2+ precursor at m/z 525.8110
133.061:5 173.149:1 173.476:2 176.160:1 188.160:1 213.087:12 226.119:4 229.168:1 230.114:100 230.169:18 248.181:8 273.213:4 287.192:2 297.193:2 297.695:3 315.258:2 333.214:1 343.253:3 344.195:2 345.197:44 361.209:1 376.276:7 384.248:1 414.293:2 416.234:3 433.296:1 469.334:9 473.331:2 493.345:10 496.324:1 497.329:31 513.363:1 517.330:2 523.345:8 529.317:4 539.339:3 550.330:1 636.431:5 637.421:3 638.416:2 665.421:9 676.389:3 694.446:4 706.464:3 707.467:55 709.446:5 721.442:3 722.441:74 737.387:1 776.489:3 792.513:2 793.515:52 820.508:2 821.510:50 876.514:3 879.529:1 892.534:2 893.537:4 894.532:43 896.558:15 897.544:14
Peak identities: y1 (133.061) | y2-NH3 (213.087) | internal-PAG (226.119) | y2 (230.114) | whole tag (230.169) | b1 (287.192) | b2 (384.248) | a3 (469.334) | b3 (497.329) | a5 (637.421) | b5 (665.421) | a6 (694.446) | b6 (722.441) | a7 (793.515) | b7 (821.510)
Sequences that fit: {"[+229.1629]-GPIPAGVPN": 0.99}
Formula: C45[13C]4H80N11[15N]O13
Mass error: +0.2 ppm
Share of listed intensity explained: 57%
Bond coverage: 7 of 8
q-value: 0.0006
Observed mass: 1049.607 Da
Stretches of unproven order: P4-A5

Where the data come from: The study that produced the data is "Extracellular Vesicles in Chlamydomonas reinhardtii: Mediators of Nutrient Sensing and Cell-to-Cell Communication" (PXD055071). Species: Chlamydomonas reinhardtii. Conditions of this sample: material: extracellular vesicles from culture medium. For digestion, trypsin was used. Fragmentation by HCD; spectra measured on Orbitrap Fusion.